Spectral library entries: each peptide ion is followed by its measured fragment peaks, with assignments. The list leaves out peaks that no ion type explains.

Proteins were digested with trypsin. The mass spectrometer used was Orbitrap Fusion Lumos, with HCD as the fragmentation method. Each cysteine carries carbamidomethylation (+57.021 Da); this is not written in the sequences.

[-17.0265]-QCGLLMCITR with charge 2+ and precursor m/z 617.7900
680.320 | 100 "y(5)"; 793.403 | 98 "y(6)"
329.091 | 81 "b(3)"; 442.174 | 64 "b(4)"
175.118 | 61 "y(1)"; 549.283 | 54 "y(4)"
Probability correct: 0.99

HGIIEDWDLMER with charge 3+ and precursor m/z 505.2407
159.091 | 100 "W immonium"; 663.312 | 87 "y(5)"
665.325 | 79 "b(6)"; 548.285 | 61 "y(4)"
435.201 | 54 "y(3)"; 1079.519 | 53 "b(9)"
175.118 | 50 "y(1)"; 550.298 | 39 "b(5)"
308.171 | 34 "b(3)"; 421.255 | 23 "b(4)"
358.162 | 22 "int IED"; 195.087 | 21 "b(2)"
Probability correct: 0.99